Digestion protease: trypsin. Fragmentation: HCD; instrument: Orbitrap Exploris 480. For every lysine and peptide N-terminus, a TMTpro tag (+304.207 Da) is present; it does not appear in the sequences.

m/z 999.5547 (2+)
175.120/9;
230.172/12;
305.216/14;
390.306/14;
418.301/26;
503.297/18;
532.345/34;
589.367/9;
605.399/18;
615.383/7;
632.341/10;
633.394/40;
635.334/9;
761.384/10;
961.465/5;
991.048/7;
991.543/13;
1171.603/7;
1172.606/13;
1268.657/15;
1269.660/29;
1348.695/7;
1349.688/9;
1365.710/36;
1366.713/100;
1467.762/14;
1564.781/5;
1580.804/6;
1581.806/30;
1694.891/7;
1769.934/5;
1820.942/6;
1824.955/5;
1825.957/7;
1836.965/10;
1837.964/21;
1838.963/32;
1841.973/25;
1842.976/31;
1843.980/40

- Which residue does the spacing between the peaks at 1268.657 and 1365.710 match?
  It works out to 97.053, which fits proline (P) (residue mass 97.053).

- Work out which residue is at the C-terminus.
  Residue: arginine (R).

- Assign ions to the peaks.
    175.12 y1
  305.22 intact tag
  390.31 a1
  418.30 b1
  503.30 y5
  532.35 b2
  605.40 a3
  615.38 b3-H2O
  632.34 y6
  633.39 b3
  761.38 y7
  961.47 y9
  991.05 prec-NH3++
  991.54 prec-NH3++ isotope
  1171.60 y11
  1268.66 y12
  1348.70 y13-NH3
  1349.69 y13-NH3 isotope
  1365.71 y13
  1580.80 y15

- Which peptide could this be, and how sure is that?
  LNTPPPLAEEEGLASR (prob. 0.99)

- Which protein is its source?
  Ankyrin-1 (Ank1, Q02357), residues 955 to 970.

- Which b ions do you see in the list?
  b1, b2 and b3.

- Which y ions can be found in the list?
  y1, y5, y6, y7, y9, y11, y12, y13 and y15.